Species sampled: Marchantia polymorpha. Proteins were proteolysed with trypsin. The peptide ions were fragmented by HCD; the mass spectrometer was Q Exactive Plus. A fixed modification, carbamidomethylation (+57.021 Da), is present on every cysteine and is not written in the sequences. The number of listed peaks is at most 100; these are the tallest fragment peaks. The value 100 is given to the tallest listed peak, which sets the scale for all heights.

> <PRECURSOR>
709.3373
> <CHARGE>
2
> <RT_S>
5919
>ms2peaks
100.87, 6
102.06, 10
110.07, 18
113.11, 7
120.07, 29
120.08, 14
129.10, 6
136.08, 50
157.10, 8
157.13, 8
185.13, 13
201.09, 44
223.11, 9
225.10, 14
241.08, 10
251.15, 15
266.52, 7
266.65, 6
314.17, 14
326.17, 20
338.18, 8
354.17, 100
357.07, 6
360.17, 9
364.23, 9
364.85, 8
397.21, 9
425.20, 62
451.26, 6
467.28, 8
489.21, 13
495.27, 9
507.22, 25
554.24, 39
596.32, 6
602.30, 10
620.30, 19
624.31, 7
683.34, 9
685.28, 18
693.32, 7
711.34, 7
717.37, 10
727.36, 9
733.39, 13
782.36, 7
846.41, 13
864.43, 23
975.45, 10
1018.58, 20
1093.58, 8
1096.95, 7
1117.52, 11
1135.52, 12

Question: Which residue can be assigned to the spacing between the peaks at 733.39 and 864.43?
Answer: Observed 131.04, residue mass 131.04, matched to methionine (M).

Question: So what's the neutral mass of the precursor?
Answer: 1416.660 Da, from (m/z − 1.00728) × 2.

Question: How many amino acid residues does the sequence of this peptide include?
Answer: 12 amino acid residues.

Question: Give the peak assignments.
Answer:
120.07 → y1 +T
507.22 → y4 +HSY
620.30 → y5 +L
733.39 → y6 +I
864.43 → y7 +M
241.08 → b2 +[Gln->pyro-Glu]-QE
354.17 → b3 +L
425.20 → b4 +A
554.24 → b5 +E
685.28 → b6 +M
102.06 → y1-H2O
489.21 → y4-H2O
846.41 → y7-H2O
975.45 → y8-H2O
326.17 → a3
397.21 → a4
157.13 → int(LA-CO)
185.13 → int(LA)
201.09 → int(AE)
225.10 → int(HS)
251.15 → int(LH)
314.17 → int(ELA)
338.18 → int(LHS)
364.23 → int(ILH)
451.26 → int(ILHS)
495.27 → int(MILH)
110.07 → immonium H
136.08 → immonium Y

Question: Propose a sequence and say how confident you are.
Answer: [Gln->pyro-Glu]-QELAEMILHSYT (99%)

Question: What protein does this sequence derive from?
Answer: Xylose isomerase (MARPO_0030s0071, A0A2R6X8B0), residues 482 to 493.

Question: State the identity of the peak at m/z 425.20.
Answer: m/z 425.20 = b4; the first 4 residues (QELA), charge 1+.